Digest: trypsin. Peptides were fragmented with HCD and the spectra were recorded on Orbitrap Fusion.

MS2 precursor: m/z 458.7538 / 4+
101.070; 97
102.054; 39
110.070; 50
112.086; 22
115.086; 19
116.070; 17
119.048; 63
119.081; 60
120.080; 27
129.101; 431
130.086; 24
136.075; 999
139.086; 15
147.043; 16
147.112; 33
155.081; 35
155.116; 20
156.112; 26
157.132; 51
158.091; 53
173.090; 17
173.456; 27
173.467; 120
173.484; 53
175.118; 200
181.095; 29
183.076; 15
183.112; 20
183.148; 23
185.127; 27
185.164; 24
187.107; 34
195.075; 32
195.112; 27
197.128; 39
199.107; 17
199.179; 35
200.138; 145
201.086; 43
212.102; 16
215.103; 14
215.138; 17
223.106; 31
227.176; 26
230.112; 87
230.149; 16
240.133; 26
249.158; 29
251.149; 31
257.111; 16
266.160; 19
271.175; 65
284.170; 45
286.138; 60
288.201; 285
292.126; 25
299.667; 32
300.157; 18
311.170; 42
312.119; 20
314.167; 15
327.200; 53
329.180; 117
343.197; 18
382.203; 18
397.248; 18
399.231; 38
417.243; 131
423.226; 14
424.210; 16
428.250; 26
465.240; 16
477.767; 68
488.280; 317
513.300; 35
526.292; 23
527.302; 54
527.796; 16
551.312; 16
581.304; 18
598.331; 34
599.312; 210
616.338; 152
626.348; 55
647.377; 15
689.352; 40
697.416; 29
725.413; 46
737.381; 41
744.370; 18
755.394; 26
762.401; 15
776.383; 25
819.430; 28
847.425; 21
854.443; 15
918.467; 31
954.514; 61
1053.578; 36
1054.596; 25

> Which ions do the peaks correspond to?
imm. Q 101.070, imm. E 102.054, imm. R-NH3 112.086, imm. Y 136.075, internal LA-CO 157.132, y1-NH3 158.091, internal AE-CO 173.090, y1 175.118, internal PT-H2O 181.095, internal AE-H2O 183.076, b2-NH3 183.112, internal LA 185.127, internal DV-CO 187.107, internal PT 199.107, b2 200.138, internal AE 201.086, internal DV 215.103, internal TK 230.149, y2-NH3 271.175, internal ADV 286.138, y2 288.201, internal YQ 292.126, y5-H2O++ 299.667, y5-NH3++ 300.157, b3-H2O 311.170, internal AEL 314.167, internal PTK 327.200, b3 329.180, y3-H2O 399.231, y3 417.243, internal KLAD 428.250, b9++ 477.767, y4 488.280, b10++ 527.302, y5-H2O 598.331, y5-NH3 599.312, y5 616.338, internal PTKLAD 626.348, b9 954.514, b10 1053.578

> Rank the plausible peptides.
AKEPTKLADVYQAELR
Certainty: 0.99

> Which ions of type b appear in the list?
b2, b3, b9 and b10.

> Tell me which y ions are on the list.
y1, y2, y3, y4 and y5.

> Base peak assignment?
m/z 136.075 is assigned as imm. Y, that is, the immonium ion of tyrosine.

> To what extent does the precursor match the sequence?
From the calculated m/z, 458.7533, an error of +1.2 ppm follows.